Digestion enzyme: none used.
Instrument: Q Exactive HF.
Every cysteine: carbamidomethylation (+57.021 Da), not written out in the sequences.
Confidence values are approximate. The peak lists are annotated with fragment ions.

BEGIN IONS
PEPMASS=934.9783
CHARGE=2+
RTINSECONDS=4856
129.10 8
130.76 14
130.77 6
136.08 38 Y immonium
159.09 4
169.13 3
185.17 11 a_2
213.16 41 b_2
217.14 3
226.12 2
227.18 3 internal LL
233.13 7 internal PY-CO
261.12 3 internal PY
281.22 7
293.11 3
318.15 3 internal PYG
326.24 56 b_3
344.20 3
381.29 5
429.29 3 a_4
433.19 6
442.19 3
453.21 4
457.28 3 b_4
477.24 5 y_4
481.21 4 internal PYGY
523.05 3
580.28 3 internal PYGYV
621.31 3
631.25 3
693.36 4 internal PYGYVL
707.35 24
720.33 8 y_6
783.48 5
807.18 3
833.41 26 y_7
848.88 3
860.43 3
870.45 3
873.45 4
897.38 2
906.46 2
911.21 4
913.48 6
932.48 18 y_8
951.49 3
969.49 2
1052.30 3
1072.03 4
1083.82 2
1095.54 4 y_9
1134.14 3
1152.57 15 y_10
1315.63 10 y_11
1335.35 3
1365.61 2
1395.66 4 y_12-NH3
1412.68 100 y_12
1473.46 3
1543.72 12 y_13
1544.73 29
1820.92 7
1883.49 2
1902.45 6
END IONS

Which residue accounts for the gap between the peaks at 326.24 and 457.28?
The interval measures 131.04 and matches methionine (M), residue mass 131.04.

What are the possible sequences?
{"VLLMPYGYVLNESQSR": "90%"}

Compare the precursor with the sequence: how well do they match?
Taking 934.9824 as the calculated m/z, the error equals -4.4 ppm.

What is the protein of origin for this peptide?
Proteasome adapter and scaffold protein ECM29 (ECPAS, Q5VYK3), residues 180 to 195.

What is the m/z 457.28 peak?
Assignment for m/z 457.28: b_4, i.e. the first 4 residues (VLLM), charge 1+.

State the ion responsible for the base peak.
Ion y_12 is the peak at m/z 1412.68: the last 12 residues (PYGYVLNESQSR), charge 1+.